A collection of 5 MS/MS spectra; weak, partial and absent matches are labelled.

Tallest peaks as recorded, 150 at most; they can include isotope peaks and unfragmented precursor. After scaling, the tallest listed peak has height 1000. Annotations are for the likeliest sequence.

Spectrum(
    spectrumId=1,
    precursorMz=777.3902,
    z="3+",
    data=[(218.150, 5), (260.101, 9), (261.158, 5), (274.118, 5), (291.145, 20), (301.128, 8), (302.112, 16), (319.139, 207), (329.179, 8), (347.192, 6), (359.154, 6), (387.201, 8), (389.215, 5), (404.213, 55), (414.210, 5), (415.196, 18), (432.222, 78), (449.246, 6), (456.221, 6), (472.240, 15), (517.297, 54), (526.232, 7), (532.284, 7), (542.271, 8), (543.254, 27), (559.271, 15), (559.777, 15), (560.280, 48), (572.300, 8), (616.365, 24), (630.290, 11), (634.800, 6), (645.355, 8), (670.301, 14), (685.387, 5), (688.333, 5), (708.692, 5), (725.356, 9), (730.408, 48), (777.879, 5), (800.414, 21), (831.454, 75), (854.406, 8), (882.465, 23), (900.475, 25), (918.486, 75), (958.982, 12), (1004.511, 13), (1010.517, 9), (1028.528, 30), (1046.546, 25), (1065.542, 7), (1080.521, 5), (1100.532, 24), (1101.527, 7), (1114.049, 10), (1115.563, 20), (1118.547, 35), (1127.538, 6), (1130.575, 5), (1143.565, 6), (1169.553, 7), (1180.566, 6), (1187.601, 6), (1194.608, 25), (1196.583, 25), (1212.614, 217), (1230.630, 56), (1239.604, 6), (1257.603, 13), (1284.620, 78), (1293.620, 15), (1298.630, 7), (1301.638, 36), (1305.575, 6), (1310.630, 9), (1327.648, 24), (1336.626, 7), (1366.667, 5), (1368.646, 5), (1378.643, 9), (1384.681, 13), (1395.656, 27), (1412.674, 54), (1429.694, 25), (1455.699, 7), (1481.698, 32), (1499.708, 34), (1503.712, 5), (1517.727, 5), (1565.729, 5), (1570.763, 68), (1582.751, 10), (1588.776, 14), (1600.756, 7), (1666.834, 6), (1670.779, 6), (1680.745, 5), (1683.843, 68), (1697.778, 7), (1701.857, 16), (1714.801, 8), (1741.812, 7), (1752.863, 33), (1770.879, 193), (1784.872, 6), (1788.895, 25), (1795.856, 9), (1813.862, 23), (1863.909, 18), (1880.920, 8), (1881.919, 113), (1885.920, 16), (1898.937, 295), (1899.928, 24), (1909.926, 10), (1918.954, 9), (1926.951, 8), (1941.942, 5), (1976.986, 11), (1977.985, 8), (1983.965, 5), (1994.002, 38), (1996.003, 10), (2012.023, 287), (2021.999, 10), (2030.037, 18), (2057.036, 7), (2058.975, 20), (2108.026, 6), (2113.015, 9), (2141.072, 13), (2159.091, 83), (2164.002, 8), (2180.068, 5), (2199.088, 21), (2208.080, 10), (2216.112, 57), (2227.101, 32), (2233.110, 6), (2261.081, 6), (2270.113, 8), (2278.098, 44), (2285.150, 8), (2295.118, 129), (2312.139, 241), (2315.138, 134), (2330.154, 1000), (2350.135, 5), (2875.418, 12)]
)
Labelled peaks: no ion series assigned
Peptide: not identified

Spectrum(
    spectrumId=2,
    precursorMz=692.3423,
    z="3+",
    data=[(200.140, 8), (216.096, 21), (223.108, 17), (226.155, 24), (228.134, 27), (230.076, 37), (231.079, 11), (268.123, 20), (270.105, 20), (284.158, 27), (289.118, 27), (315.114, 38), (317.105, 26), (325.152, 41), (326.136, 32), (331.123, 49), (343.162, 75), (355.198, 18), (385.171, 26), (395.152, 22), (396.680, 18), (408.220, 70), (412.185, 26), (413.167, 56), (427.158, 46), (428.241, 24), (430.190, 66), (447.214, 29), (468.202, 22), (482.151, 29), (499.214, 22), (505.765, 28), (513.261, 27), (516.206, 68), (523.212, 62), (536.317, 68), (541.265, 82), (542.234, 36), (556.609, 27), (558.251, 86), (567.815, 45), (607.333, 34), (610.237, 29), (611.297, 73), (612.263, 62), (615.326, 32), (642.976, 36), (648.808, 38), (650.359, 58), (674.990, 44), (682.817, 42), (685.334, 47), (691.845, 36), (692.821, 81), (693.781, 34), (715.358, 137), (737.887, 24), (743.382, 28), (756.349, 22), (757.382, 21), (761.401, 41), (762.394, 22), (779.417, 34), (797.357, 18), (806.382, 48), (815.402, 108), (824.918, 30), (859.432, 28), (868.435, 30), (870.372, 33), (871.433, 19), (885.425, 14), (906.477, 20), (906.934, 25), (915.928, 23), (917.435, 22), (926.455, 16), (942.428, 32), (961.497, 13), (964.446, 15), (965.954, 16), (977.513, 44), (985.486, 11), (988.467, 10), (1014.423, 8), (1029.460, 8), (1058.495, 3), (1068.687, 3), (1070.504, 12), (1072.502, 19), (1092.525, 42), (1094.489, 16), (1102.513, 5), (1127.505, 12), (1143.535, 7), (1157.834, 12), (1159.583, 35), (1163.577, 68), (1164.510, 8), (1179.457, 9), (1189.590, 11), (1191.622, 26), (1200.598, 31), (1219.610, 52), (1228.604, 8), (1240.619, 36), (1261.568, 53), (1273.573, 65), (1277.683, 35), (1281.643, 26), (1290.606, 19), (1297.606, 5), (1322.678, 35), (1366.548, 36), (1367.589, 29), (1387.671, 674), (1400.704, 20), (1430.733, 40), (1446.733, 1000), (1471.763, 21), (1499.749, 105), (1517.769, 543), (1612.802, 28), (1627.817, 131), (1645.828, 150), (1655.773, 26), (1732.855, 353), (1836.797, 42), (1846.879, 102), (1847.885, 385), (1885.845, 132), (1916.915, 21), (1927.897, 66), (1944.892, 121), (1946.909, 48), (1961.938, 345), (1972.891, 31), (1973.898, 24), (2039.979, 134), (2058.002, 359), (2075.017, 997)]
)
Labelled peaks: 408.22 -> y3 +FNK | 536.32 -> y4 +K | 650.36 -> y5 +N | 906.48 -> y7 +QQ | 977.51 -> y8 +A | 1163.58 -> y10 +AD | 1446.73 -> y12 +PK(cm) | 1517.77 -> y13 +A | 1645.83 -> y14 +Q | 1732.86 -> y15 +S | 1847.89 -> y16 +D | 1961.94 -> y17 +N | 228.13 -> b2 +LN | 343.16 -> b3 +D | 430.19 -> b4 +S | 558.25 -> b5 +Q | 1297.61 -> b12 | 761.40 -> y6-NH3 | 715.36 -> y12-NH3++ | 1499.75 -> y13-H2O | 1627.82 -> y14-H2O | 915.93 -> y16-NH3++ | 1944.89 -> y17-NH3 | 325.15 -> b3-H2O | 326.14 -> b3-NH3 | 412.19 -> b4-H2O | 413.17 -> b4-NH3 | 612.26 -> b6-NH3 | 200.14 -> a2 | 2075.02 -> prec | 216.10 -> internal-SQ | 230.08 -> internal-ND | 284.16 -> internal-PK(cm) | 331.12 -> internal-DSQ | 355.20 -> internal-APK(cm) | 231.08 -> internal-ND M+1
Peptide: LNDSQAPK(cm)ADAQQNKFNK, 0.75

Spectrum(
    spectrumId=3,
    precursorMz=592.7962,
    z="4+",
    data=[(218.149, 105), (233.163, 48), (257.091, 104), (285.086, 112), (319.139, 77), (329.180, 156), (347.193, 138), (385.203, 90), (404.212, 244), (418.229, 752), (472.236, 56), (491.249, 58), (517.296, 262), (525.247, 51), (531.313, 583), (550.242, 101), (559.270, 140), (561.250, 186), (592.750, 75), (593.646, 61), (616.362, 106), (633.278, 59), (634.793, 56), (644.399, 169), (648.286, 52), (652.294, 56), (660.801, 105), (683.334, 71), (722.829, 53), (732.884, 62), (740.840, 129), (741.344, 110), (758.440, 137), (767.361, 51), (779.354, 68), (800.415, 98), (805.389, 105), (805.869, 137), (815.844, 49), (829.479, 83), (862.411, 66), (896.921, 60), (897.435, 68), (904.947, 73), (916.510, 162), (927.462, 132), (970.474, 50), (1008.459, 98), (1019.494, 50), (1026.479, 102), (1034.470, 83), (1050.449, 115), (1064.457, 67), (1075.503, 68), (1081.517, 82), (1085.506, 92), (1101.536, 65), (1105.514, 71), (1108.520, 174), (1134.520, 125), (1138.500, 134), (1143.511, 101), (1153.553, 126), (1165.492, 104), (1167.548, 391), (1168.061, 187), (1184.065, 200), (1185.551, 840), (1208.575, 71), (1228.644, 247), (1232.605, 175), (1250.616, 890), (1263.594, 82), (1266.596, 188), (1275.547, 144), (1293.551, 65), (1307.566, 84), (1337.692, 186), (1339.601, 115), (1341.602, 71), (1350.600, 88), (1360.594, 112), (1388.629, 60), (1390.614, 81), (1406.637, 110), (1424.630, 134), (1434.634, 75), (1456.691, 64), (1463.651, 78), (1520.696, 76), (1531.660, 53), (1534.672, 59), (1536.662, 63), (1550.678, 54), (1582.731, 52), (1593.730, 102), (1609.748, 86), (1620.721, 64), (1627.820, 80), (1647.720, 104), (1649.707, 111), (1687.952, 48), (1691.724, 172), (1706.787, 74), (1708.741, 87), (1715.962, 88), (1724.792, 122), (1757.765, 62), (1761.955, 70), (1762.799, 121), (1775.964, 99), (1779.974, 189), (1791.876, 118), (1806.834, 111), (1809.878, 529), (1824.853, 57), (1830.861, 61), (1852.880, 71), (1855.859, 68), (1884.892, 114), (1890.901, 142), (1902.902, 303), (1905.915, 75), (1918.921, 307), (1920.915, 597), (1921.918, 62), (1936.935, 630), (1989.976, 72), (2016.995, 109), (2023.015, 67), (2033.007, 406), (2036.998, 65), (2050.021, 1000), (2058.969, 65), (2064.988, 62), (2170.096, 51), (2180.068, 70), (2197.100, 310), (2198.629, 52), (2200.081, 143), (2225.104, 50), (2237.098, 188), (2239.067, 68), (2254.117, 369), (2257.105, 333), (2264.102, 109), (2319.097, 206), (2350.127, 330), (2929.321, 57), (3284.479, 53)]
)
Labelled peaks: 218.15 -> y2 +AK | 347.19 -> y3 +E | 418.23 -> y4 +A | 531.31 -> y5 +L | 644.40 -> y6 +L | 758.44 -> y7 +N | 829.48 -> y8 +A | 916.51 -> y9 +S | 1228.64 -> y12 +PSQ | 683.33 -> y13++ +D(na) | 740.84 -> y14++ +D | 904.95 -> y17++ +SLK | 1936.94 -> y18 +Q | 2050.02 -> y19 +I | 2197.10 -> y20 +F | 2254.12 -> y21 +G | 319.14 -> b3 +NGF | 805.87 -> b15++ | 1724.79 -> b16 +N | 329.18 -> y3-H2O | 1463.65 -> y14-NH3 | 1791.88 -> y17-NH3 | 1918.92 -> y18-H2O | 2033.01 -> y19-NH3 | 2180.07 -> y20-NH3 | 2237.10 -> y21-NH3 | 1307.57 -> b12-NH3 | 1434.63 -> b13-H2O | 1593.73 -> b15-NH3 | 1706.79 -> b16-H2O | 741.34 -> y14++ M+1
Peptide: NGFIQSLKDDPSQSANLLAEAK, carrying a sodium ion in place of a proton (+21.982 Da) at an undetermined site, 0.90
From protein: Immunoglobulin G-binding protein A (spa, P38507)

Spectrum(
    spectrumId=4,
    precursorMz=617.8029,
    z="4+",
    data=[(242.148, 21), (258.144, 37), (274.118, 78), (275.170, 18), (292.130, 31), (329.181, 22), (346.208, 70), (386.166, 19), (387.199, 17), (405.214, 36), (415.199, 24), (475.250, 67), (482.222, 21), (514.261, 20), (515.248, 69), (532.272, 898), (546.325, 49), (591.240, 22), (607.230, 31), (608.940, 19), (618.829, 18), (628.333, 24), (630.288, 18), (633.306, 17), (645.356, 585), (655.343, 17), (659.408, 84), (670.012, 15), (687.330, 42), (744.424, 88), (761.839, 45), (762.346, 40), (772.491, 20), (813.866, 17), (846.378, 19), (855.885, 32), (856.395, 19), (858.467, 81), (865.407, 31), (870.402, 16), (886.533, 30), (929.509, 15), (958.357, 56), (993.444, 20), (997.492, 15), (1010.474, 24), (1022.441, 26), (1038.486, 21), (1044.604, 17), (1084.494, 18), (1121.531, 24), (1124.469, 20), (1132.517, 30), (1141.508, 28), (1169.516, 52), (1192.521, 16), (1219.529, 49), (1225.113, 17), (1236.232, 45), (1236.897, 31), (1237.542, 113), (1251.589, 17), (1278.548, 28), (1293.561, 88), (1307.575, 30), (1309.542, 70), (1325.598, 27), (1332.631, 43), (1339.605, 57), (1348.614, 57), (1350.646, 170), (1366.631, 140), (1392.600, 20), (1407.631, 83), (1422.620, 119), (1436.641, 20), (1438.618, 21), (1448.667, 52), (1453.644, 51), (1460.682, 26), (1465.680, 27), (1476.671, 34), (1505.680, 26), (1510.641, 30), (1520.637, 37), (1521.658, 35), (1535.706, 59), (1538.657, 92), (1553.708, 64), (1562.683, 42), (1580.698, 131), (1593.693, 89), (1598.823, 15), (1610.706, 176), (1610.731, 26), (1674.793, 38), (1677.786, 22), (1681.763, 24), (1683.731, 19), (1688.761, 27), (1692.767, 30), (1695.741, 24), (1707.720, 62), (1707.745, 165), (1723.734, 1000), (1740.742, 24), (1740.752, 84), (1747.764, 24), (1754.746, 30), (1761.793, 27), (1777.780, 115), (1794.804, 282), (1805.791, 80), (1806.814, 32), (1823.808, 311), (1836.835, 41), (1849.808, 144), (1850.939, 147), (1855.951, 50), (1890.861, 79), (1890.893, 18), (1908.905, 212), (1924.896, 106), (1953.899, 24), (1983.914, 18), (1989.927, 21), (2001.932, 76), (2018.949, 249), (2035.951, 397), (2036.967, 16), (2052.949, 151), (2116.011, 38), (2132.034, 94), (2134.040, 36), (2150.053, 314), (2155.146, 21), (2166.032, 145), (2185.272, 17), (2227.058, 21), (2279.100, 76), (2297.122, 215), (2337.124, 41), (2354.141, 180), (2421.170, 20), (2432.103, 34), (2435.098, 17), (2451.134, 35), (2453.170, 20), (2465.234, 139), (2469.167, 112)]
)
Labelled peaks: 275.17 -> y2 +QK | 346.21 -> y3 +A | 475.25 -> y4 +E | 532.27 -> y5 +G | 645.36 -> y6 +L | 744.42 -> y7 +V | 858.47 -> y8 +N | 929.51 -> y9 +A | 1465.68 -> y14 | 1580.70 -> y15 +D | 1908.91 -> y18 +SLK | 2150.05 -> y20 +IQ | 2297.12 -> y21 +F | 2354.14 -> y22 +G | 1610.73 -> b15 | 1823.81 -> b17 +NV | 997.49 -> b19++ +LG | 258.14 -> y2-NH3 | 329.18 -> y3-NH3 | 514.26 -> y5-H2O | 515.25 -> y5-NH3 | 628.33 -> y6-NH3 | 1448.67 -> y14-NH3 | 1562.68 -> y15-H2O | 846.38 -> y16-NH3++ | 1890.89 -> y18-H2O | 2018.95 -> y19-H2O | 1010.47 -> y19-NH3++ | 2132.03 -> y20-H2O | 2279.10 -> y21-H2O | 2337.12 -> y22-NH3 | 415.20 -> b4-NH3 | 630.29 -> b6-NH3 | 1307.58 -> b12-NH3 | 761.84 -> b14-NH3++ | 1593.69 -> b15-NH3 | 1707.75 -> b16-NH3 | 386.17 -> internal-GEAQ | 762.35 -> b14-NH3++ M+1
Peptide: NGFIQSLKDDPSQSANVLGEAQK, carrying a sodium ion in place of a proton (+21.982 Da) at an undetermined site, 0.90
From protein: Immunoglobulin G-binding protein A (spa, P38507)

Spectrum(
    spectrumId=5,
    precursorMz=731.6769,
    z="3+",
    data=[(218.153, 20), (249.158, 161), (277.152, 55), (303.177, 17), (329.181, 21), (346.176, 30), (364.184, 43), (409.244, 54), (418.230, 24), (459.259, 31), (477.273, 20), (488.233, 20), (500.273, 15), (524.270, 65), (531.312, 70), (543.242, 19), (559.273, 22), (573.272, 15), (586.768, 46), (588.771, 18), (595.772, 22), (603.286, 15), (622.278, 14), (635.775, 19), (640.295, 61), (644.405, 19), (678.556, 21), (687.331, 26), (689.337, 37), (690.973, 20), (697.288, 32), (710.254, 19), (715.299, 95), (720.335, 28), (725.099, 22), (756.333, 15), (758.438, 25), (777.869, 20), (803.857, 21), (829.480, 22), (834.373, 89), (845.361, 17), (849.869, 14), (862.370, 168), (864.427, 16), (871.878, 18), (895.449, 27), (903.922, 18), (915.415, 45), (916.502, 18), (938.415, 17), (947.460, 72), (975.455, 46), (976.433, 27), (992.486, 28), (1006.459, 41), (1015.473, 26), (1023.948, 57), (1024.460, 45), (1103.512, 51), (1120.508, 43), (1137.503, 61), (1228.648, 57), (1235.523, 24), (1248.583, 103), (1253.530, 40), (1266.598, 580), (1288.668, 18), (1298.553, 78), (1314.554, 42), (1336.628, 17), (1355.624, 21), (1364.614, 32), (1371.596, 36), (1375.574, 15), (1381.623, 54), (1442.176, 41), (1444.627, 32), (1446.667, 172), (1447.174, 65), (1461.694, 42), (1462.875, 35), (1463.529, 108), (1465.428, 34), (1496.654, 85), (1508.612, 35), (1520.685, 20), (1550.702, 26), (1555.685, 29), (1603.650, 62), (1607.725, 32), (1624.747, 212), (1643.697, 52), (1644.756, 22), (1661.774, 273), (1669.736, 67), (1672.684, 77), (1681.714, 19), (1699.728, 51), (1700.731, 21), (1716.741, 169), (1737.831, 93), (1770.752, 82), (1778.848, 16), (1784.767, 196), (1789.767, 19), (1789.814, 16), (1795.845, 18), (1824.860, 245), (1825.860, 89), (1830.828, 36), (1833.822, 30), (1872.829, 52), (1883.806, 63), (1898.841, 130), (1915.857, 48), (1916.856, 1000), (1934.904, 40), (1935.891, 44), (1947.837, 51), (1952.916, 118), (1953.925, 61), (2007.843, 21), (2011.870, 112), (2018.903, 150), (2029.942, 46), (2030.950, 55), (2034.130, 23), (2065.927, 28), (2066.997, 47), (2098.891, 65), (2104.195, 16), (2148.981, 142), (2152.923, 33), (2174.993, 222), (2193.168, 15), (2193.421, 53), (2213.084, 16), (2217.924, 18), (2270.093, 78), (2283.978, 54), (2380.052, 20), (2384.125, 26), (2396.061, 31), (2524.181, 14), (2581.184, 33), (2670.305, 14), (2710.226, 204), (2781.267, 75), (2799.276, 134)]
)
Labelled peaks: 409.24 -> y3 +YVK | 524.27 -> y4 +D | 895.45 -> y8 | 1603.65 -> y13 | 1716.74 -> y14 +I | 915.42 -> y15++ +L | 1916.86 -> y16 +S | 2029.94 -> y17 +I | 1015.47 -> y17++ | 277.15 -> b2 +YI | 364.18 -> b3 +S | 477.27 -> b4 +L | 1298.55 -> b10 | 777.87 -> b13++ +AGK | 1669.74 -> b14 +D | 1784.77 -> b15 +D | 1947.84 -> b16 +Y | 1023.95 -> b17++ +V | 622.28 -> y5-NH3 | 1699.73 -> y14-NH3 | 849.87 -> y14-H2O++ | 1898.84 -> y16-H2O | 1006.46 -> y17-H2O++ | 346.18 -> b3-H2O | 459.26 -> b4-H2O | 249.16 -> a2 | 1700.73 -> y14-NH3 M+1 | 2030.95 -> y17 M+1
Peptide: YISLIYTNYEAGKDDYVK and a potassium ion in place of a proton (+37.956 Da), position not fixed by the fragments, 0.90
From protein: Glutathione S-transferase P (GSTP1, P09211)

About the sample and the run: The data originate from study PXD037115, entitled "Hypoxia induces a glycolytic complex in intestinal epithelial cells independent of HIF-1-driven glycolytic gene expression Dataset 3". Sample: Homo sapiens. The study asks how hypoxia promotes glycolysis beyond HIF-1-driven transcription of glycolytic enzymes. Rate-limiting glycolytic enzymes were immunoprecipitated from Caco-2 intestinal epithelial cells kept in normoxia or hypoxia (1% O2), and their interactomes were analysed by mass spectrometry. For digestion, trypsin was used. Analysis was carried out on Q Exactive. Peaks come from MaxQuant's processed lists, in which most multiply charged fragments are given as 1+.